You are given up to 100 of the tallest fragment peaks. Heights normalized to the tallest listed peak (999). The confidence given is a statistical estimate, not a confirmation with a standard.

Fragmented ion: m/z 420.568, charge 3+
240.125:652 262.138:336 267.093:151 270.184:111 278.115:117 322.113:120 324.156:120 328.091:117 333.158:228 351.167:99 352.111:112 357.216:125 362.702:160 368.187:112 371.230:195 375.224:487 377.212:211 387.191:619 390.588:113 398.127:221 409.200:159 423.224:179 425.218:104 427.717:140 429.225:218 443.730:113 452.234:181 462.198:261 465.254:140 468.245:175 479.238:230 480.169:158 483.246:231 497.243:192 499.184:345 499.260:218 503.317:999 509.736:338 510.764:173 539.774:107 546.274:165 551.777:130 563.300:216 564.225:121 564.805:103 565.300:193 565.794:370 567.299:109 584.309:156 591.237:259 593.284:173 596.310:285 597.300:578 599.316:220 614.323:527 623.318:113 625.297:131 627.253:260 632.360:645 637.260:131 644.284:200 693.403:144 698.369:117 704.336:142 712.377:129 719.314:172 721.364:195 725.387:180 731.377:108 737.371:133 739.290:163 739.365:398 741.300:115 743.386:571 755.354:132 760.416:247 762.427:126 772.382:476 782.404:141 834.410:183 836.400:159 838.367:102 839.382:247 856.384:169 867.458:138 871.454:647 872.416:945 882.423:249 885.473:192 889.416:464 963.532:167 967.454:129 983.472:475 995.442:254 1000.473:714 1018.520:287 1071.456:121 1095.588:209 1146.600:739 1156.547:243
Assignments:
- 262.14: y2
- 357.22: y3-H2O
- 371.23: b3
- 375.22: y3
- 483.25: b4-NH3
- 503.32: y4
- 564.81: y9-H2O++
- 565.30: y9-NH3++
- 632.36: y5
- 739.37: b6-H2O
- 743.39: y6-NH3
- 760.42: y6
- 867.46: b7-H2O
- 871.45: y7-H2O
- 885.47: b7
- 1018.52: y8
- 1095.59: b9-H2O
- 1146.60: y9
Peptide call: LKEEQEKLDK
Probability correct: 0.99
Not ruled out: -
Elemental formula: C54H94N14O20 | Monoisotopic mass: 1258.6769 Da | Bond coverage: 8 of 9 | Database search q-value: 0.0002 | Source protein: MORN repeat protein (Fjoh_0610, A5FMC4) | Protein positions: 181-190 | Order not fixed by the main ion series: D9-K10

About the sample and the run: The sample under study is from Flavobacterium johnsoniae. Cleaved with trypsin. Acquired on timsTOF Pro.